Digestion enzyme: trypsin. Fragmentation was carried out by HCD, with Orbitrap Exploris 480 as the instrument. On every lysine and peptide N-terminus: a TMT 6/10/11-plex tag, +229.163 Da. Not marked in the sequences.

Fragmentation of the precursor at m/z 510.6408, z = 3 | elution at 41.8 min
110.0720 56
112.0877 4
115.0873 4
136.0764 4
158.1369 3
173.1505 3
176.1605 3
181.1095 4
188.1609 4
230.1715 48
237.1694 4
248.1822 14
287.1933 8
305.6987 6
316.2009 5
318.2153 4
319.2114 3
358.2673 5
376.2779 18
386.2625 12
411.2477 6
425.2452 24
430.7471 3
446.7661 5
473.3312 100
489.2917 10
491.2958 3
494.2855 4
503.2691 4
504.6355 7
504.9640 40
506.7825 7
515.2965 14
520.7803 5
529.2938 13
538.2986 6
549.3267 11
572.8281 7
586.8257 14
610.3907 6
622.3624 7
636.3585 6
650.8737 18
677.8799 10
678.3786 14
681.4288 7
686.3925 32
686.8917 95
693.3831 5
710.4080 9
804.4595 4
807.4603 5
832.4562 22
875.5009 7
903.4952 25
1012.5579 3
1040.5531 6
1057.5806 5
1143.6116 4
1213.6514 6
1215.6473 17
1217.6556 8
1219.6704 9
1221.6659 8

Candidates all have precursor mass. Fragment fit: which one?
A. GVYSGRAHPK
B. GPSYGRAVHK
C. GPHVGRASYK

Answer: A

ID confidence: near certain, 99%
Explained peaks:
110.0720 → immonium H
112.0877 → immonium R-NH3
136.0764 → immonium Y
230.1715 → tag ion
237.1694 → y2²⁺
287.1933 → b1
305.6987 → y3²⁺
358.2673 → a2
376.2779 → y1
386.2625 → b2
425.2452 → b6²⁺
473.3312 → y2
491.2958 → y7²⁺
504.6355 → precursor-H2O³⁺
504.9640 → precursor-NH3³⁺
520.7803 → b8-NH3²⁺
529.2938 → b8²⁺
549.3267 → b3
572.8281 → y8²⁺
610.3907 → y3
622.3624 → y9²⁺
636.3585 → b4
681.4288 → y4
693.3831 → b5
832.4562 → b6-NH3
903.4952 → b7-NH3
1040.5531 → b8-NH3
1057.5806 → b8